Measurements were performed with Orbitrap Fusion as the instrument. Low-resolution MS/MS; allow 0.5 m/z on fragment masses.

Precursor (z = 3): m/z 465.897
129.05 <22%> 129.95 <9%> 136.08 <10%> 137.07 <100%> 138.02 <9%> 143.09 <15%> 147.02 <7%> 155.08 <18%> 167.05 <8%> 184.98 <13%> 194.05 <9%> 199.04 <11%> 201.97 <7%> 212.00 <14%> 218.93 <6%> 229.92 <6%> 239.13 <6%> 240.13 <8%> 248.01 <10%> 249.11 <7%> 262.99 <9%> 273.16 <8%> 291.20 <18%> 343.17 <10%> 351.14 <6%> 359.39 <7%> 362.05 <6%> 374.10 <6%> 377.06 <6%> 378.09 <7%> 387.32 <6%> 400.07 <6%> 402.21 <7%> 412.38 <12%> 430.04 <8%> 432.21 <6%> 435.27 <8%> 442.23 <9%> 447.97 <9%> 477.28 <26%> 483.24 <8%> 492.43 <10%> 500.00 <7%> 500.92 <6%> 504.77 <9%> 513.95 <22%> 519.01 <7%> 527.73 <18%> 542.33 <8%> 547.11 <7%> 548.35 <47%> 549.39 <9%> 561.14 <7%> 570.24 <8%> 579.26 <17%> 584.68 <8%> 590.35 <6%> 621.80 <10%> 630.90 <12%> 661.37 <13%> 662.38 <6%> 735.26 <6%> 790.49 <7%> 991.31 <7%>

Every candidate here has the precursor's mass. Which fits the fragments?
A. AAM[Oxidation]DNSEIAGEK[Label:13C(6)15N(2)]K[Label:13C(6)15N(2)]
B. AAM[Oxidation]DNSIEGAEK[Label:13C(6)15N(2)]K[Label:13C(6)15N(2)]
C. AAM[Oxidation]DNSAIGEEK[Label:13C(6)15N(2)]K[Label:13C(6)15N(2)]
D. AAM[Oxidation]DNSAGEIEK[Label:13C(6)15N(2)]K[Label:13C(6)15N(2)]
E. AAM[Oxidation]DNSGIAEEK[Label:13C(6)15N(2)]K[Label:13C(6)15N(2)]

The answer is A.

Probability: 99%
Fragment annotation: y1-H2O (137.07), y5 (548.35), y4 (477.28), y2 (291.20), y1 (155.08), b2 (143.09), y6 (661.37), y12+++ (442.23), y5 isotope (549.39), y2-H2O (273.16), y7 (790.49), y3-H2O (402.21), y4++ (239.13), b7 (735.26), y6 isotope (662.38)